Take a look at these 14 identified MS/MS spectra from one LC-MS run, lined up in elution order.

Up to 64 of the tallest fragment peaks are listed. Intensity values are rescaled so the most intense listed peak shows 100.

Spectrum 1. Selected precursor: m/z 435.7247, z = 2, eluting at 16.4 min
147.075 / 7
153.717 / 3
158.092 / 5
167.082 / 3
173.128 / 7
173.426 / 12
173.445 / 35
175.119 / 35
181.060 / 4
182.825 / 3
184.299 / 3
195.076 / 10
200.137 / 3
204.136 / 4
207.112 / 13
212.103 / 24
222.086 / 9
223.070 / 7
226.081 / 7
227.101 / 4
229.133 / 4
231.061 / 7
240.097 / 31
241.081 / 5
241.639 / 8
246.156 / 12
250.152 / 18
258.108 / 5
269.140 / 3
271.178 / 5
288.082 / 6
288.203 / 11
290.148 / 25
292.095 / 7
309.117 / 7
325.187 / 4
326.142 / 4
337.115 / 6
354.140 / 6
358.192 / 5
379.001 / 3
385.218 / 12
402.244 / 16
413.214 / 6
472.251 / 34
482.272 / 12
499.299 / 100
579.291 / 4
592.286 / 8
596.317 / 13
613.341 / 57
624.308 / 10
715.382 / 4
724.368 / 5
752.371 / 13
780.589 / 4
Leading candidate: EQNPNIR, 0.99
Ions assigned:
| m/z | ion |
|---|---|
| 499.30 | y4 |
| 613.34 | y5 |
| 175.12 | y1 |
| 240.10 | b2-H2O |
| 212.10 | int(NP) |
| 250.15 | y4 2+ |
| 402.24 | y3 |
| 596.32 | y5-NH3 |
| 385.22 | y3-NH3 |
| 482.27 | y4-NH3 |
| 288.20 | y2 |
| 241.64 | y4-NH3 2+ |
| 354.14 | b3-H2O |
| 724.37 | y6-NH3 |
| 258.11 | b2 |
| 241.08 | b2-NH3 |
| 158.09 | y1-NH3 |
| 271.18 | y2-NH3 |
| 325.19 | int(PNI) |

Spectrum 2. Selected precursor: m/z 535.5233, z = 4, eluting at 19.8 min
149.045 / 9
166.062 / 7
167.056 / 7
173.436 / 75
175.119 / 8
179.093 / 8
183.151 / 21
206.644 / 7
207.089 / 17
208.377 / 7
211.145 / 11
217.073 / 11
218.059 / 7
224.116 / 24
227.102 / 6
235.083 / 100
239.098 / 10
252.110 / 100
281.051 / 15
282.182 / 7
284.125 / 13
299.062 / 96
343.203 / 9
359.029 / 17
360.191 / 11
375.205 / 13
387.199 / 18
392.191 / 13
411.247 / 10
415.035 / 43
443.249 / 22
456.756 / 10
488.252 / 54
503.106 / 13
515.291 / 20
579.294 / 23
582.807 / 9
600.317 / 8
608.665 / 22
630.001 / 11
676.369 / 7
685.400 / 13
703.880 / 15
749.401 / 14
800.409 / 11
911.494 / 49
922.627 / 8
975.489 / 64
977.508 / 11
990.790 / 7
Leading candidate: NHPLAKDM[Oxidation]QIPEGIKM[Oxidation]ER, 0.90
Ions assigned:
| m/z | ion |
|---|---|
| 235.08 | b2-NH3 |
| 252.11 | b2 |
| 975.49 | y8 |
| 488.25 | y8 2+ |
| 911.49 | y8-CH4SO |
| 224.12 | a2 |
| 579.29 | y4 |
| 387.20 | y3-CH4SO |
| 749.40 | y6 |
| 685.40 | y6-CH4SO |
| 284.13 | int(PEG) |
| 375.21 | y6 2+ |
| 630.00 | y16 3+ |
| 582.81 | b10 2+ |
| 343.20 | y6-CH4SO 2+ |
| 175.12 | y1 |
| 600.32 | y10-NH3 2+ |
| 282.18 | int(PLA) |

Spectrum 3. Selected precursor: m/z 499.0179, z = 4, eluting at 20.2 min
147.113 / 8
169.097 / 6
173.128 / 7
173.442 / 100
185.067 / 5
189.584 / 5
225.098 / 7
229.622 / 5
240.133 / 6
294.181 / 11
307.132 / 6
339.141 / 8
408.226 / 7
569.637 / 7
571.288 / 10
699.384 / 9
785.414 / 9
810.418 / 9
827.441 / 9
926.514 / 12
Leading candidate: LSSHNATKEVVQKYNFK, 0.90
Ions assigned:
| m/z | ion |
|---|---|
| 926.51 | y7 |
| 294.18 | y2 |
| 571.29 | y4 |
| 827.44 | y6 |
| 699.38 | y5 |
| 810.42 | y6-NH3 |
| 339.14 | int(SHN) |
| 147.11 | y1 |
| 408.23 | y3 |
| 173.13 | a2 |

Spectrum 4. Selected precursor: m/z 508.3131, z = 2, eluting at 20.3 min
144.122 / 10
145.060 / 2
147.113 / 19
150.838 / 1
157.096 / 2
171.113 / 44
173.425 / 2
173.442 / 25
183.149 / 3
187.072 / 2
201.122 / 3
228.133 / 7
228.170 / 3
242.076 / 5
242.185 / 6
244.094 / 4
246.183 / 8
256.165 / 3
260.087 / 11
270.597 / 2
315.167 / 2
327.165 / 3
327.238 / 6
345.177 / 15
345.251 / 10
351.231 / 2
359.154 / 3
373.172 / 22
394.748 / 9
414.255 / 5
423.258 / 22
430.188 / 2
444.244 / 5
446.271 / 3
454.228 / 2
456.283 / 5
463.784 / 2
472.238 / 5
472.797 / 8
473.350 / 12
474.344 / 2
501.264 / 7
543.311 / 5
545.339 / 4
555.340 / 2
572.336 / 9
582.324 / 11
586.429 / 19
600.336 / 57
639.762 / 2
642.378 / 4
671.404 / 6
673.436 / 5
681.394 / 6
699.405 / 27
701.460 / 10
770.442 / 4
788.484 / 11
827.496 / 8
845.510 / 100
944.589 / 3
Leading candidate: AVGSDIKVVK, 0.99
Ions assigned:
| m/z | ion |
|---|---|
| 845.51 | y8 |
| 171.11 | b2 |
| 373.17 | int(GSDI) |
| 423.26 | y8 2+ |
| 586.43 | y5 |
| 147.11 | y1 |
| 473.35 | y4 |
| 260.09 | int(GSD) |
| 788.48 | y7 |
| 345.25 | y3 |
| 701.46 | y6 |
| 394.75 | y7 2+ |
| 246.18 | y2 |
| 827.50 | y8-H2O |
| 472.80 | y9 2+ |
| 228.13 | b3 |
| 242.19 | int(IK) |
| 327.24 | y3-H2O |
| 456.28 | int(DIKV) |
| 444.24 | int(SDIK) |
| 242.08 | int(GSD-H2O) |
| 414.26 | y8-H2O 2+ |
| 770.44 | b8 |
| 359.15 | int(VGSD) |
| 944.59 | y9 |
| 228.17 | y2-H2O |
| 463.78 | y9-H2O 2+ |
| 157.10 | int(VG) |
| 351.23 | y6 2+ |
| 145.06 | int(GS) |
| 315.17 | b4 |
| 430.19 | b5 |
Likely co-fragmented peptide: DAGVKVIASR, charge 2, m/z 508.30; its peaks: b2 187.07, b3 244.09, y4 446.27, y5 545.34, y6 673.44

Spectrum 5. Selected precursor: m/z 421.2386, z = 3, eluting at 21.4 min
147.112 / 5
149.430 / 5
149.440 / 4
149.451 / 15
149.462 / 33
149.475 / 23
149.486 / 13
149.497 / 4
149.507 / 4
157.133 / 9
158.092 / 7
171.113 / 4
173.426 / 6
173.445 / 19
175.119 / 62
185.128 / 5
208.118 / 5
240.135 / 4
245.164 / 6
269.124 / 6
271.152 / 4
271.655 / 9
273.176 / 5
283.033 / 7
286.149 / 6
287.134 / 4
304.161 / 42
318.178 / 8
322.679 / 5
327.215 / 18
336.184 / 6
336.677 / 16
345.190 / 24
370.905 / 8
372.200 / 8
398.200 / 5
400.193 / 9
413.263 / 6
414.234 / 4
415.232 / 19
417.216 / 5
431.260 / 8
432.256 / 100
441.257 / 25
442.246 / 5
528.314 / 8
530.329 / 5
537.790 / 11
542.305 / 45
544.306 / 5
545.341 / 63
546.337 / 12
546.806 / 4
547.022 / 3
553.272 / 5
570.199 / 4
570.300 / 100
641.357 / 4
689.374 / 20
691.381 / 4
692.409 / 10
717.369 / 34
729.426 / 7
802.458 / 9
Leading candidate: GIRNEFLKER, 0.99
Ions assigned:
| m/z | ion |
|---|---|
| 570.30 | b5 |
| 432.26 | y3 |
| 545.34 | y4 |
| 175.12 | y1 |
| 542.31 | a5 |
| 304.16 | y2 |
| 717.37 | b6 |
| 441.26 | b4 |
| 689.37 | a6 |
| 415.23 | precursor-H2O 3+ |
| 327.22 | b3 |
| 537.79 | y8-NH3 2+ |
| 692.41 | y5 |
| 400.19 | int(RNE) |
| 528.31 | y4-NH3 |
| 158.09 | y1-NH3 |
| 286.15 | y2-H2O |
| 413.26 | a4 |
| 208.12 | y3-NH3 2+ |
| 553.27 | b5-NH3 |
| 273.18 | y4 2+ |
| 287.13 | y2-NH3 |
| 171.11 | b2 |
| 271.15 | int(RN) |

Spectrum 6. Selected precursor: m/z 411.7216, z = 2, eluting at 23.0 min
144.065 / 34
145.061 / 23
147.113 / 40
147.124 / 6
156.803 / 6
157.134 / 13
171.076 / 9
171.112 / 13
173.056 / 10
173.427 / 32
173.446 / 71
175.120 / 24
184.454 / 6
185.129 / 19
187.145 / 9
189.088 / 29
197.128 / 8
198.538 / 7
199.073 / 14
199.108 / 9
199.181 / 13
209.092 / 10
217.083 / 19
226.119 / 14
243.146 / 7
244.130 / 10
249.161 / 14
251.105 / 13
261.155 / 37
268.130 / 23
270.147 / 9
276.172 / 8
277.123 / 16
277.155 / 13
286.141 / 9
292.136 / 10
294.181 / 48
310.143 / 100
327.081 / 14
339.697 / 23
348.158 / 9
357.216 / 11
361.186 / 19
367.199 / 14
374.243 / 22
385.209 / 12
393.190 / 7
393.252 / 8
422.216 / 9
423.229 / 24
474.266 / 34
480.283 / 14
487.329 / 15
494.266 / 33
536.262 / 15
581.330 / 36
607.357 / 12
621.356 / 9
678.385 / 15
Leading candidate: GSPTSVFK, 0.99
Ions assigned:
| m/z | ion |
|---|---|
| 294.18 | y2 |
| 147.11 | y1 |
| 581.33 | y5 |
| 339.70 | y6 2+ |
| 145.06 | b2 |
| 678.39 | y6 |
| 480.28 | y4 |
| 277.16 | y2-NH3 |
| 393.25 | y3 |
| 276.17 | y2-H2O |

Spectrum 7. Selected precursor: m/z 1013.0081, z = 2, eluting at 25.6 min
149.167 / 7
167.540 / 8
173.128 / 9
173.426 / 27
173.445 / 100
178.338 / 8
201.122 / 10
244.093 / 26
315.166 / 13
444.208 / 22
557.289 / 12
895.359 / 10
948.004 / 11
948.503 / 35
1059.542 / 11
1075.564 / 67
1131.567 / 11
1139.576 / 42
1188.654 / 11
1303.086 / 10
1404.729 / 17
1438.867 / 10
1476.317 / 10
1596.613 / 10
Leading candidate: TVNEIDTIPNHENM[Oxidation]IIR, 0.90
Ions assigned:
| m/z | ion |
|---|---|
| 1075.56 | y9-CH4SO |
| 1139.58 | y9 |
| 444.21 | b4 |
| 1404.73 | y12-CH4SO |
| 315.17 | b3 |
| 557.29 | b5 |
| 201.12 | b2 |
| 173.13 | a2 |

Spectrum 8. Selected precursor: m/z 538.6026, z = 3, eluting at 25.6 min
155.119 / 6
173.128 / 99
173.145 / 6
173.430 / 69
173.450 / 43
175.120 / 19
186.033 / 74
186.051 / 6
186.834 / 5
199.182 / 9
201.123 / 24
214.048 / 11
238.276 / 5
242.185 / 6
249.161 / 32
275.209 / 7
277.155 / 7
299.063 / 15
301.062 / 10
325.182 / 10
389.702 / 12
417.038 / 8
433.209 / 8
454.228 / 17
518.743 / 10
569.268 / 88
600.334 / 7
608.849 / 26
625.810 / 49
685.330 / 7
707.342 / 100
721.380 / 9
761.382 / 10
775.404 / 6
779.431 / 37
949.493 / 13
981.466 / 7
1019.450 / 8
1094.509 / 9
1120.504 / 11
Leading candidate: SLYITEEEGNFRR, 0.99
Ions assigned:
| m/z | ion |
|---|---|
| 707.34 | y11 2+ |
| 173.13 | a2 |
| 569.27 | y9 2+ |
| 625.81 | y10 2+ |
| 249.16 | int(LY-CO) |
| 201.12 | b2 |
| 175.12 | y1 |
| 454.23 | y7 2+ |
| 389.70 | y6 2+ |
| 1120.50 | y9-NH3 |
| 325.18 | y5 2+ |
| 518.74 | y8 2+ |
| 1019.45 | y8-NH3 |
| 277.16 | int(LY) |

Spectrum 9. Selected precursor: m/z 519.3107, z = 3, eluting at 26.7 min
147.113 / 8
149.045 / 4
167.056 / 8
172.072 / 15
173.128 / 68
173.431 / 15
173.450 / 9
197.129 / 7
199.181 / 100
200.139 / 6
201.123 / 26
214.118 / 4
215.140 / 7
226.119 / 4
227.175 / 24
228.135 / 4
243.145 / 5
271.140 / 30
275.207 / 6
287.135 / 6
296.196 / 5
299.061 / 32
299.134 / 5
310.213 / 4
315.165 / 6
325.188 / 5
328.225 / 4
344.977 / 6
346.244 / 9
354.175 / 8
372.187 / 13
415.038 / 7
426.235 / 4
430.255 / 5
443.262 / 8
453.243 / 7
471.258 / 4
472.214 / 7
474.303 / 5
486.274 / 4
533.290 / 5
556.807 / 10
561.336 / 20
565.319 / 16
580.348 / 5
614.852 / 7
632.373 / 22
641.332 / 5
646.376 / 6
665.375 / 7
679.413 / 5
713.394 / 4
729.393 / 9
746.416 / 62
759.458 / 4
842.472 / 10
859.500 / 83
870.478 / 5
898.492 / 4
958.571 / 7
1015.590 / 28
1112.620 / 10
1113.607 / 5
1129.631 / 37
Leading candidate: IITVNGVINASQAKK, 0.99
Ions assigned:
| m/z | ion |
|---|---|
| 199.18 | a2 |
| 859.50 | y8 |
| 173.13 | int(TV-CO) |
| 746.42 | y7 |
| 1129.63 | y11 |
| 271.14 | int(VNG) |
| 1015.59 | y10 |
| 201.12 | int(TV) |
| 227.18 | b2 |
| 632.37 | y6 |
| 561.34 | y5 |
| 565.32 | y11 2+ |
| 172.07 | int(NG) |
| 372.19 | int(TVNG) |
| 842.47 | y8-NH3 |
| 556.81 | y11-NH3 2+ |
| 729.39 | y7-NH3 |
| 346.24 | y3 |
| 147.11 | y1 |
| 215.14 | int(IT) |
| 665.38 | y13 2+ |
| 958.57 | y9 |
| 614.85 | y12 2+ |
| 197.13 | int(IT-H2O) |
| 275.21 | y2 |
| 315.17 | int(TVN) |
| 287.14 | int(ASQ) |
| 200.14 | int(AK) |
| 580.35 | b6-H2O |
| 474.30 | y4 |
| 679.41 | b7-H2O |
| 430.26 | y8 2+ |
| 310.21 | b3-H2O |
| 228.14 | int(IN) |
| 328.23 | b3 |
| 214.12 | int(VN) |

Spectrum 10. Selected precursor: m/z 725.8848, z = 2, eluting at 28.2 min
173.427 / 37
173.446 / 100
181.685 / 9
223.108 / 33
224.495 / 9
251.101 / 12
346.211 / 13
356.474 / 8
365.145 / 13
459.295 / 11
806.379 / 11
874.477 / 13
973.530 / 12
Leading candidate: SYNLVNDSVLAQK, 0.90
Ions assigned:
| m/z | ion |
|---|---|
| 223.11 | a2 |
| 365.15 | b3 |
| 346.21 | y3 |
| 874.48 | y8 |
| 973.53 | y9 |
| 251.10 | b2 |
| 806.38 | b7 |
| 459.30 | y4 |

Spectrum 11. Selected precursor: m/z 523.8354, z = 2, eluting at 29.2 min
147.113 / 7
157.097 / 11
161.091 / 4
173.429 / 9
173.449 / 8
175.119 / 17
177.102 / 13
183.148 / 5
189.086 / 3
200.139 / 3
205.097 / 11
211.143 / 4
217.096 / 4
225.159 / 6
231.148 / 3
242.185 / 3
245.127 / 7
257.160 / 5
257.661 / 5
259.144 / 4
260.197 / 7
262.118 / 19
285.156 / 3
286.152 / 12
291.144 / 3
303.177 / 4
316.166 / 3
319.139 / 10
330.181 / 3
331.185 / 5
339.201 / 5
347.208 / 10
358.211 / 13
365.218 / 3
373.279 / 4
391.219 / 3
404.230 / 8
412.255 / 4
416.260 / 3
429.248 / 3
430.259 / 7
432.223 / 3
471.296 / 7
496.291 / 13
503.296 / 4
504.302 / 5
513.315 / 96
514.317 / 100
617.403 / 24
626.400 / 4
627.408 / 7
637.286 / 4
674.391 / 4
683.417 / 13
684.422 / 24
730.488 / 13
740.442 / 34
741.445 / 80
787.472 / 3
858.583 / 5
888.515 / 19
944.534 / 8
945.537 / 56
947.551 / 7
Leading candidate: STKLPFILK, 0.90
Ions assigned:
| m/z | ion |
|---|---|
| 617.40 | y5 |
| 730.49 | y6 |
| 260.20 | y2 |
| 147.11 | y1 |
| 858.58 | y7 |
| 412.26 | b4-H2O |
| 161.09 | a2 |
| 373.28 | y3 |
| 674.39 | b6 |
| 242.19 | y2-H2O |
| 787.47 | b7 |
| 189.09 | b2 |
Likely co-fragmented peptide: VGFGGIPIQR, charge 2, m/z 522.30; its peaks: b2 157.10, y1 175.12, y2 303.18, y3 416.26, y4 513.32, y5 626.40, y6 683.42, y7 740.44, y9 944.53

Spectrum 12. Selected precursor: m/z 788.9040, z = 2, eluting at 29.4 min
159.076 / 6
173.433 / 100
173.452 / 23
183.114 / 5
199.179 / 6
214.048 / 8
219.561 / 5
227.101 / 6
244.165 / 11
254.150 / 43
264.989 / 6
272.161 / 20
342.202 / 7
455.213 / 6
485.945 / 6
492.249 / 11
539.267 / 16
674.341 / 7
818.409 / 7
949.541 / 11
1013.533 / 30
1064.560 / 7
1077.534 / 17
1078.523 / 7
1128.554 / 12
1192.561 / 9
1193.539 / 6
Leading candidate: ASIIDPELM[Oxidation]VTM[Oxidation]PK, 0.90
Ions assigned:
| m/z | ion |
|---|---|
| 254.15 | b3-H2O |
| 1013.53 | y9-CH4SO |
| 272.16 | b3 |
| 1077.53 | y9 |
| 539.27 | y9 2+ |
| 244.17 | y2 |
| 492.25 | y4 |
| 1192.56 | y10 |
| 342.20 | int(IID) |
| 455.21 | int(IDPE) |
| 159.08 | b2 |

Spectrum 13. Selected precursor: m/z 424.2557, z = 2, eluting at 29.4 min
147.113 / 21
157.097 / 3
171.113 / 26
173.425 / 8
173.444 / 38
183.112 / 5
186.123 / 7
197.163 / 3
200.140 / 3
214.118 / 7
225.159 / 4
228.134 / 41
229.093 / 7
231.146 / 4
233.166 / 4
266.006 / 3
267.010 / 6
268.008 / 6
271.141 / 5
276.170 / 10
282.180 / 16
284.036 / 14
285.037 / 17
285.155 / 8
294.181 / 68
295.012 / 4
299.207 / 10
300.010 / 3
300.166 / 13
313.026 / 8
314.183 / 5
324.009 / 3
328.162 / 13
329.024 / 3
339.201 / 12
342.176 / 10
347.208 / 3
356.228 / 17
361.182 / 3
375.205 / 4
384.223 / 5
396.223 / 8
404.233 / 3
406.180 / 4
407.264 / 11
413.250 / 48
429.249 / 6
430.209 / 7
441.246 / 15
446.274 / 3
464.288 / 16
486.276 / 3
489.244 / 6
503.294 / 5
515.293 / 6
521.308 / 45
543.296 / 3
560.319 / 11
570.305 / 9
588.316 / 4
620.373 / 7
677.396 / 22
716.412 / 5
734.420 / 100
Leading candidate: IGGVGGLFK, 0.99
Ions assigned:
| m/z | ion |
|---|---|
| 734.42 | y8 |
| 294.18 | y2 |
| 413.25 | a6 |
| 521.31 | y5 |
| 228.13 | b3 |
| 171.11 | b2 |
| 677.40 | y7 |
| 147.11 | y1 |
| 356.23 | a5 |
| 464.29 | y4 |
| 441.25 | b6 |
| 339.20 | y7 2+ |
| 407.26 | y3 |
| 276.17 | y2-H2O |
| 620.37 | y6 |
| 214.12 | int(GGV) |
| 271.14 | int(GGVG) |
| 384.22 | b5 |
| 375.21 | int(GGLF) |
| 446.27 | y4-H2O |
| 157.10 | int(GV) |
| 200.14 | a3 |

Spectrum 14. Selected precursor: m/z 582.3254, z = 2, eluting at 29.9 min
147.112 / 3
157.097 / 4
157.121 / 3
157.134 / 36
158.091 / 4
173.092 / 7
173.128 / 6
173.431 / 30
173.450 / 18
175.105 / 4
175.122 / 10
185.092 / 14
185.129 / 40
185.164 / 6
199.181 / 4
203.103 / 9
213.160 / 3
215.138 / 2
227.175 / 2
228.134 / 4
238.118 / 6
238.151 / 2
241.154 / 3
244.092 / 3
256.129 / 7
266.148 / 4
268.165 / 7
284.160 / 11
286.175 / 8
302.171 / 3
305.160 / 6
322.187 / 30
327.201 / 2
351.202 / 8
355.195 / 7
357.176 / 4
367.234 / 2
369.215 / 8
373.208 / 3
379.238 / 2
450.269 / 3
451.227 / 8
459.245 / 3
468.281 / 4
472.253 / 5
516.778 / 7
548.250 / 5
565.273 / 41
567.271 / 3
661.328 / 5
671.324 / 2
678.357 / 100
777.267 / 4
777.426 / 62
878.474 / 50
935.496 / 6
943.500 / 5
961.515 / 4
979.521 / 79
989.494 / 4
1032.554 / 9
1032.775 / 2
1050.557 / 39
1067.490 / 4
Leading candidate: IATTVLNEFR, 0.99
Ions assigned:
| m/z | ion |
|---|---|
| 678.36 | y5 |
| 979.52 | y8 |
| 777.43 | y6 |
| 878.47 | y7 |
| 565.27 | y4 |
| 185.13 | b2 |
| 1050.56 | y9 |
| 157.13 | a2 |
| 322.19 | y2 |
| 185.09 | int(TT-H2O) |
| 284.16 | int(TTV-H2O) |
| 175.12 | y1 |
| 203.10 | int(TT) |
| 1032.55 | y9-H2O |
| 369.22 | b4-H2O |
| 451.23 | y3 |
| 286.18 | b3 |
| 516.78 | y9-H2O 2+ |
| 268.17 | b3-H2O |
| 173.09 | int(AT) |
| 185.16 | int(VL-CO) |
| 305.16 | y2-NH3 |
| 661.33 | y5-NH3 |
| 548.25 | y4-NH3 |
| 357.18 | int(LNE) |
| 468.28 | b5-H2O |
| 228.13 | int(LN) |
| 158.09 | y1-NH3 |
| 961.52 | y8-H2O |
| 302.17 | int(TTV) |
| 213.16 | int(VL) |
| 244.09 | int(NE) |
| 373.21 | int(ATTV) |
| 327.20 | int(VLN) |

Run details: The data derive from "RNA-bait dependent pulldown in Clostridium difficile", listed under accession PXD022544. The biological source of the sample is Clostridioides difficile 630. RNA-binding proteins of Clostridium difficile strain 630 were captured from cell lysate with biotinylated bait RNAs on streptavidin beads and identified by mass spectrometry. Proteins were subjected to digestion with trypsin. How were the spectra acquired? On Orbitrap Fusion, using HCD.